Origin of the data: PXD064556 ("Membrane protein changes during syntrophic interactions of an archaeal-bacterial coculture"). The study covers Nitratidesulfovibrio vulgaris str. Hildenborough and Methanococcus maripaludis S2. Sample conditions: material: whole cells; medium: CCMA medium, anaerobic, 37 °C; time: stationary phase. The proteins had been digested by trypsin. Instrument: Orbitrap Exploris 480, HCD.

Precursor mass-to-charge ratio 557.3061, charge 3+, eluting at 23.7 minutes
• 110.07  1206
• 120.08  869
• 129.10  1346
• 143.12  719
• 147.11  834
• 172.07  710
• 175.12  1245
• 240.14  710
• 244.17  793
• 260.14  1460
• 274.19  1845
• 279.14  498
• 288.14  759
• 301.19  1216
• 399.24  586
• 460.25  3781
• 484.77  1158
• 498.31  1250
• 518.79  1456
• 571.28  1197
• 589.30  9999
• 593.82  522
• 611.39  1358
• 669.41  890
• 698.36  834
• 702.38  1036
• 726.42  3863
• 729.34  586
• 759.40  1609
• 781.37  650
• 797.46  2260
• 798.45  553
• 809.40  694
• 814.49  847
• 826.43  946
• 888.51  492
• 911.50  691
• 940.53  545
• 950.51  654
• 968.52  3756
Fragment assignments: {"175.12": "y1 +R", "274.19": "y2 +V", "460.25": "y4 +GE", "589.30": "y5 +E", "702.38": "y6 +I", "759.40": "y7 +G", "498.31": "b4", "611.39": "b5 +L", "726.42": "b6 +D", "797.46": "b7 +A", "911.50": "b8 +N", "968.52": "b9 +G", "484.77": "b9²⁺", "571.28": "y5-H2O", "950.51": "b9-H2O", "940.53": "a9", "172.07": "internal NG"}
Candidate: IREVLDANGIEGEVR (99%)
Formula: C70H120N22O25
Theoretical neutral mass: 1668.8795 Da
Error: +10.2 ppm
Intensity explained: 66%
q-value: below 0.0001
Protein match: GTP pyrophosphokinase (relA, Q72AB4)
Residues: 220-234
Protein's organism: Nitratidesulfovibrio vulgaris